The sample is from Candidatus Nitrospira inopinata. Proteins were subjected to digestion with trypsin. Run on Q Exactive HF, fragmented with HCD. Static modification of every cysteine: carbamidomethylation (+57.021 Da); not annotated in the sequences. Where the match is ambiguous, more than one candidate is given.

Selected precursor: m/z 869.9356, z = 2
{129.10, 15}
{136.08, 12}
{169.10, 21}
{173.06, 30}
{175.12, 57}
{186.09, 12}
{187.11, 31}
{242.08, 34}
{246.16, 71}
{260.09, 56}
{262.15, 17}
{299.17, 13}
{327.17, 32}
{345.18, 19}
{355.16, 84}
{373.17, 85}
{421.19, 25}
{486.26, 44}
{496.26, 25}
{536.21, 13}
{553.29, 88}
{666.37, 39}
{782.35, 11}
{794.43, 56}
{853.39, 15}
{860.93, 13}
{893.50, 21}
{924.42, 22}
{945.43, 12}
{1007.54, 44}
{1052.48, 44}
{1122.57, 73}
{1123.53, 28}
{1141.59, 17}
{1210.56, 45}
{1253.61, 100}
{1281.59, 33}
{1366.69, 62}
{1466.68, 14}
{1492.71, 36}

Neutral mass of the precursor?
Using (m/z − 1.00728) × 2, the mass is 1737.857 Da.

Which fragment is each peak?
175.12 -> y1 +R, 262.15 -> y2 +S, 496.26 -> y4 +PH, 553.29 -> y5 +G, 666.37 -> y6 +I, 794.43 -> y7 +Q, 893.50 -> y8 +V, 1007.54 -> y9 +N, 1122.57 -> y10 +D, 1253.61 -> y11 +M, 1366.69 -> y12 +L, 173.06 -> b1 +[+43.0058]-E, 260.09 -> b2 +S, 373.17 -> b3 +I, 486.26 -> b4 +L, 945.43 -> b8, 242.08 -> b2-H2O, 355.16 -> b3-H2O, 345.18 -> a3, 860.93 -> precursor-H2O(2+), 299.17 -> internal QIG

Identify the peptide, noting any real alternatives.
[+43.0058]-ESILMDNVQIGPHSR (very likely)

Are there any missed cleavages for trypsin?
No.